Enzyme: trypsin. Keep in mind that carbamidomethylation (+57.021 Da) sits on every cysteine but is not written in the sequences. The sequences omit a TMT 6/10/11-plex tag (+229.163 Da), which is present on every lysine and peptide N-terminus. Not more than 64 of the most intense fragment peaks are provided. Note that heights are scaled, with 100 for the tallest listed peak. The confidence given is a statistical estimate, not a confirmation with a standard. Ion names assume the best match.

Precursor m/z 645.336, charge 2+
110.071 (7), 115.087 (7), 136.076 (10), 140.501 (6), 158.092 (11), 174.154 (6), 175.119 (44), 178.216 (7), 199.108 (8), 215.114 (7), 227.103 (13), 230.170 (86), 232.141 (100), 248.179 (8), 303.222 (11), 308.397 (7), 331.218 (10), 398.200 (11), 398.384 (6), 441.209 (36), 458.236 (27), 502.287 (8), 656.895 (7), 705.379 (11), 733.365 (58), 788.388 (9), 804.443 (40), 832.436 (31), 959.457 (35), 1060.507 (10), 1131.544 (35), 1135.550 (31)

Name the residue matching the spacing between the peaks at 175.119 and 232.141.
It works out to 57.022, which fits glycine (G) (residue mass 57.021).

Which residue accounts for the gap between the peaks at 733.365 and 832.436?
The gap amounts to 99.071; the matching residue is valine (V) at residue mass 99.068.

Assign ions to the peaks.
175.12 y1 | 232.14 y2 | 458.24 y4 | 788.39 y8 | 959.46 y10 | 331.22 b1 | 502.29 b3 | 733.37 b6 | 832.44 b7 | 158.09 y1-NH3 | 215.11 y2-NH3 | 441.21 y4-NH3 | 303.22 a1 | 804.44 a7 | 199.11 int(PE-CO) | 227.10 int(PE) | 230.17 tag ion

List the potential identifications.
TGNGSSVPEGR
Reliability: 0.99

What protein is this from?
Isoform 6 of Calcium/calmodulin-dependent protein kinase type II subunit gamma (CAMK2G, Q13555-6), residues 422 to 432 (shared; other genes: 1).

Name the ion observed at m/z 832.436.
For m/z 832.436, the assignment is b7: the first 7 residues (TGNGSSV), charge 1+.

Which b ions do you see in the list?
b1, b3, b6 and b7.

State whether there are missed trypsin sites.
None were missed.